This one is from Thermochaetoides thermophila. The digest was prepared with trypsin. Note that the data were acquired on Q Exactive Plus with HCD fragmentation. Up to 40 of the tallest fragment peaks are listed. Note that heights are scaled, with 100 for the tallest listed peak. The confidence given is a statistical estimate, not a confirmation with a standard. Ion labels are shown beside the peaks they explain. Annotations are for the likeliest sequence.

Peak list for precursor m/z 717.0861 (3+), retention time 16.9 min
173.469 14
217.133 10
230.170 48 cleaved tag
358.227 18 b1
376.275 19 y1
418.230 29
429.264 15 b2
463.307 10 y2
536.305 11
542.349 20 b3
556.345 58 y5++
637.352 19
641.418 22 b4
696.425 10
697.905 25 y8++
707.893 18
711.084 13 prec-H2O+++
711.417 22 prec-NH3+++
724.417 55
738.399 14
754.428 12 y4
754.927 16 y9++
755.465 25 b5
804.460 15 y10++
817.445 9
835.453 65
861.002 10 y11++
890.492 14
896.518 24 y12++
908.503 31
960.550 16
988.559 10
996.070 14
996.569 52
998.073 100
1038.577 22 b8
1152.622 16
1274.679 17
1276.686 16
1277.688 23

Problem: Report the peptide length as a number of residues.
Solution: 13 residues.

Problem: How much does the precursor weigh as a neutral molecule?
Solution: It comes to 2148.236 Da, via (m/z − 1.00728) × 3.

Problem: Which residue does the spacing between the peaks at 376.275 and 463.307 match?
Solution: Gap 87.032: serine (S), residue mass 87.032.

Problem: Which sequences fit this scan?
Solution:
1) [+229.1629]-QALVNPADK[+229.1629]YQSK[+229.1629] (99%)

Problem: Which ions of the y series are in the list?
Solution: y1, y2, y4, y5, y8, y9, y10, y11 and y12.

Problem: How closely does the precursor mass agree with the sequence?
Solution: The computed m/z is 717.0910; the error is therefore -6.8 ppm.

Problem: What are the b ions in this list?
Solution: b1, b2, b3, b4, b5 and b8.

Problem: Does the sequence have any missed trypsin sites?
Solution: 1, namely after K9.